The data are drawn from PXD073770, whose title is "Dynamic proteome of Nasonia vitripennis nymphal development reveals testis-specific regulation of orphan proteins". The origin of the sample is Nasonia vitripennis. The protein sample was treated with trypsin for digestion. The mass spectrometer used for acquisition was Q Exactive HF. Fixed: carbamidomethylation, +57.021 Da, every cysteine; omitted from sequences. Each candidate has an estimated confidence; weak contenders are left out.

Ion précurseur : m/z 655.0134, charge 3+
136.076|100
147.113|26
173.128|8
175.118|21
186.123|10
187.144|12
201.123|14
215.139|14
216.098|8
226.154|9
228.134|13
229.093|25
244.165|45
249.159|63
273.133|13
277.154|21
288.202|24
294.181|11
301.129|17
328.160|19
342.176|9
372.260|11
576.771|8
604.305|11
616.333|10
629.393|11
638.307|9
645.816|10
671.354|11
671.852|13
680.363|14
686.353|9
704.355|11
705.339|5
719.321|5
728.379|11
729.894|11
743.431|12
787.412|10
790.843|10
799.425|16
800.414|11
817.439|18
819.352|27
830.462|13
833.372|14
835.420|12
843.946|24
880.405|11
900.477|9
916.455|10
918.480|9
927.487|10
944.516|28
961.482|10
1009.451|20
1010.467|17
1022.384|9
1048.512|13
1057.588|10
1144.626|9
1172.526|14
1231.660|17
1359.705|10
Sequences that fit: {"YLNNVQSSINSNGSIKPK": "confident, 99%"}
PTMs: none
Calculated monoisotopic mass: 1962.0171 Da
Error: +0.7 ppm
Share of listed intensity explained: 60%
Bonds covered: 14 of 17
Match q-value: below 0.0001
Species: Nasonia vitripennis
Residues the ladder does not order: G13-I15
What each peak is: 136.076 Y immonium, 147.113 y1, 173.128 int(SI-CO), 201.123 int(SI), 216.098 int(QS), 226.154 y2-H2O, 228.134 int(LN), 229.093 int(NN), 244.165 y2, 249.159 a2, 277.154 b2, 328.160 int(NNV), 342.176 int(LNN), 372.260 y3, 604.305 b5, 616.333 y12++, 629.393 y6, 671.354 y13-H2O++, 671.852 y13-NH3++, 680.363 y13++, 729.894 y14++, 743.431 y7, 830.462 y8, 835.420 y16-NH3++, 843.946 y16++, 900.477 y17++, 927.487 y9-NH3, 944.516 y9, 1057.588 y10, 1144.626 y11, 1231.660 y12, 1359.705 y13